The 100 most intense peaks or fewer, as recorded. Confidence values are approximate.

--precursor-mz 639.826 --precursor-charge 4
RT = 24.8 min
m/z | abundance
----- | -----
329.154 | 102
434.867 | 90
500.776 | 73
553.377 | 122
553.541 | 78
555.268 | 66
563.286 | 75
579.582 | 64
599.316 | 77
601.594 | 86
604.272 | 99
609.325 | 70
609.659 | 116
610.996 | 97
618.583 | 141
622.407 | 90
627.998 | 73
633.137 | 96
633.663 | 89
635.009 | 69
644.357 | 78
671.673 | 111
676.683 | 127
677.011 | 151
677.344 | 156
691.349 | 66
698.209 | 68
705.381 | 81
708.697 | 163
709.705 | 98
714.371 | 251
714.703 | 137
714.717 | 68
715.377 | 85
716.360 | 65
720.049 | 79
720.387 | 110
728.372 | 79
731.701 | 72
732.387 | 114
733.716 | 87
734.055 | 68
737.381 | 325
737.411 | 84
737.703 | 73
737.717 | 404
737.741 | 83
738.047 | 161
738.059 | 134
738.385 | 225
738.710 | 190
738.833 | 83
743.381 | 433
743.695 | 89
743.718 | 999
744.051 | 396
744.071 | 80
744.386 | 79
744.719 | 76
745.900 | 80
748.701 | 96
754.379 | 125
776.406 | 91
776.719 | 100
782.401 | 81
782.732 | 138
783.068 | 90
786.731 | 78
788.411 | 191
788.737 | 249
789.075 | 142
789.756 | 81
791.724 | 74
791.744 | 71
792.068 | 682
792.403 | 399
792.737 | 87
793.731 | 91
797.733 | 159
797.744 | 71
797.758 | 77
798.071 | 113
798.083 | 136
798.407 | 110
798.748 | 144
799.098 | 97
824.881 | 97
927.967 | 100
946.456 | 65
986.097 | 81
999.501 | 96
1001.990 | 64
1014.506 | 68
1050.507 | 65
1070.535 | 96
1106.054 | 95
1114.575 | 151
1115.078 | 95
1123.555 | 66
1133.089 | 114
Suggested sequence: KPLTLSSYQTNKERHDELSYF
Confidence in the match: 0.90
PTMs: none
Elemental formula: C114H174N30O37
Monoisotopic mass: 2555.2656 Da
Bonds covered: 8 of 20
Protein: Cystatin-B (Cstb, Q62426)
Position in protein: 78-98
Neutral mass: 2555.275 Da
Residues whose order the peaks leave open: K1-L3, T4-L5, S6-E13, R14-D16
Peak identities:
mz,ion
743.718,b19³⁺ isotope
743.381,b19³⁺
744.051,b19³⁺ 2nd isotope
737.381,b13-NH3²⁺
714.371,b18³⁺
797.733,b20³⁺
677.344,b17³⁺ 2nd isotope
677.011,b17³⁺ isotope
1114.575,b19²⁺
798.748,b20³⁺ 3rd isotope
714.703,b18³⁺ isotope
676.683,b17³⁺
553.377,b5
798.071,b20³⁺ isotope
798.407,b20³⁺ 2nd isotope
329.154,y2
824.881,y13-H2O²⁺
1106.054,b19-NH3²⁺
1115.078,b19²⁺ isotope
633.663,b16³⁺
745.900,b13²⁺
744.386,b19³⁺ 3rd isotope
500.776,b9-H2O²⁺
1014.506,b17²⁺
555.268,y18⁴⁺
1050.507,y17-NH3²⁺

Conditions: The origin of the sample is Mus musculus. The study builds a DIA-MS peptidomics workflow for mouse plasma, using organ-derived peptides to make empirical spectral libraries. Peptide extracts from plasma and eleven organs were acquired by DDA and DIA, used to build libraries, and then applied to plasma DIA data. Sample details: material: liver; extract: endogenous peptide extract. The samples were not digested with a protease. For these measurements the instrument was timsTOF HT.